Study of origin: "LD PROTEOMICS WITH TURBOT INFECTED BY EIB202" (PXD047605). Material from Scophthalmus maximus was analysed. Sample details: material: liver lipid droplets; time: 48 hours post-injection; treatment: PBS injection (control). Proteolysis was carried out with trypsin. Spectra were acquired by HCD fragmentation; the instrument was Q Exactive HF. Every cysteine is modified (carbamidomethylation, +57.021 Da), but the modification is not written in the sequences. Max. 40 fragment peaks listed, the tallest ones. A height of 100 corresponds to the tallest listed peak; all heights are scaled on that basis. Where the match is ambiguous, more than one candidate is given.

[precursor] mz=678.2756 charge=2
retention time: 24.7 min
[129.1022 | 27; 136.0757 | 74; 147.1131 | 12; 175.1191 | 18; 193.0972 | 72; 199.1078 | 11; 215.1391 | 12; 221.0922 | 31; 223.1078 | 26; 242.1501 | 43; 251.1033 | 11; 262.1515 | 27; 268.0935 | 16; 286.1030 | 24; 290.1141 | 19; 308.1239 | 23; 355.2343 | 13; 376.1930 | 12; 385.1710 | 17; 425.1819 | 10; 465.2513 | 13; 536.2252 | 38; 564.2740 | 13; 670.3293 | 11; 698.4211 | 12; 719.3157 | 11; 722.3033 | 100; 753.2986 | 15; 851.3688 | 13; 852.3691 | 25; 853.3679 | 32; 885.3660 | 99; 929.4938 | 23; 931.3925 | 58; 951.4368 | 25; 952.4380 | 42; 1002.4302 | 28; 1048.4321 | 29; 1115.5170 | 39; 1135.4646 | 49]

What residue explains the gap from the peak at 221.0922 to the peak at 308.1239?
Subtraction gives 87.0317, which matches the residue mass of serine (S) (87.0320).

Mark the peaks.
- 136.08: immonium Y
- 175.12: y1
- 193.10: a2
- 221.09: b2
- 223.11: internal YS-CO
- 251.10: internal YS
- 262.15: y2
- 290.11: b3-H2O
- 308.12: b3
- 376.19: y3
- 536.23: y4
- 722.30: y5
- 885.37: y6
- 1048.43: y7
- 1135.46: y8

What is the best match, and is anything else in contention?
1) GYSYYWCNSR (0.99)